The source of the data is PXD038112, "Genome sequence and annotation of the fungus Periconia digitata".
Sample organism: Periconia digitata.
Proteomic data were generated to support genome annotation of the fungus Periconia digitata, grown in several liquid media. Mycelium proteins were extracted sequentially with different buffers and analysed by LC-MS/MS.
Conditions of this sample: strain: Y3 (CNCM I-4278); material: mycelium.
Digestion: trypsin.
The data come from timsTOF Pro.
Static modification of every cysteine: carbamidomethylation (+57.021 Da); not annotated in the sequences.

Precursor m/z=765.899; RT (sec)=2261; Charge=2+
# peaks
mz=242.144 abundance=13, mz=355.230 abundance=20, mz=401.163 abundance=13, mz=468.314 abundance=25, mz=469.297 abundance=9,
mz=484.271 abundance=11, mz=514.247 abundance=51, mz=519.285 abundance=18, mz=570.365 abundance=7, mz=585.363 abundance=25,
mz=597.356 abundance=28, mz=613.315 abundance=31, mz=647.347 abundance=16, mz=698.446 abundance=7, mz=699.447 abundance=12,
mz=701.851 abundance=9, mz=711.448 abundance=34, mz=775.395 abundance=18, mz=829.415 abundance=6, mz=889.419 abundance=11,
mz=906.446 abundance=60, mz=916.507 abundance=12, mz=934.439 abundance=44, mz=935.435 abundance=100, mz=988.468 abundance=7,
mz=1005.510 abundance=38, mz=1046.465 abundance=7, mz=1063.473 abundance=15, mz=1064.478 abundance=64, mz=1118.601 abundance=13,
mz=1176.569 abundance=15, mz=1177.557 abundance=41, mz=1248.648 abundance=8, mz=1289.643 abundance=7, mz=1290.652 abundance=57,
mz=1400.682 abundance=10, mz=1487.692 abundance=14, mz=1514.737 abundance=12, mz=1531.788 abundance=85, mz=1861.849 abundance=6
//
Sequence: LQILEPFNAWDGK
Confidence: 0.90
PTMs: none
Calculated monoisotopic mass: 1529.7878 Da
Matched intensity: 19%
Bond coverage: 4 of 12
Source protein: Aconitate hydratase, mitochondrial (PDIGIT_LOCUS11642, A0A9W4UKW9)
Protein positions: 565-577
Taxon: Periconia digitata
Measured neutral mass: 1529.783 Da
Residues whose order the peaks leave open: L1-Q2, P6-K13
Interpreted peaks:
| m/z | ion |
|---|---|
| 934.44 | y8 |
| 1063.47 | y9 +E |
| 1176.57 | y10 +L |
| 1289.64 | y11 +I |
| 242.14 | b2 +LQ |
| 355.23 | b3 +I |
| 468.31 | b4 +L |
| 597.36 | b5 +E |
| 1046.47 | y9-17 |
| 1400.68 | y12-17 |